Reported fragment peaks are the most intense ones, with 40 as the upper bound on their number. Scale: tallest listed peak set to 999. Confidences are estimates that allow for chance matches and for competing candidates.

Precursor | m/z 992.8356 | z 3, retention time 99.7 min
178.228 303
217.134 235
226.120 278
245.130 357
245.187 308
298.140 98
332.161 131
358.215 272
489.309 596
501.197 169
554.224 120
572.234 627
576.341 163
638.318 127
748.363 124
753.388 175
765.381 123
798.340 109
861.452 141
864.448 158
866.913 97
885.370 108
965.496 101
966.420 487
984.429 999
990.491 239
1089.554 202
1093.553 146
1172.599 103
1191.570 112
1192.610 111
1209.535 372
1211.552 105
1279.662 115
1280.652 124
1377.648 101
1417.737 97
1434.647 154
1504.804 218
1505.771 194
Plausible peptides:
1. ADGEQAPESVPQPAGPEALEVTLNSPFLL - probable
Modified residues: none
Formula: C132H206N32O46
Theoretical neutral mass: 2975.4764 Da
Precursor error: +2.9 ppm
Explained intensity: 66%
Bond coverage: 11 of 28
Neutral mass: 2975.485 Da
Cleavage: one end was not made by the enzyme
Fragment matches:
mz,ion
984.429,b10
572.234,b6
489.309,y4
966.420,b10-18
1209.535,b12
245.130,int(PF)
245.187,y2
226.120,int(PQ)
358.215,int(PFL)
217.134,int(PF-28)
501.197,b5
576.341,y5
1434.647,b15
332.161,int(SPF)
638.318,int(PESVPQ)
554.224,b6-18
798.340,b8
885.370,b9
1377.648,b14
298.140,int(APE)

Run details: Digestion: trypsin. Spectra from Orbitrap Fusion Lumos, fragmentation method HCD.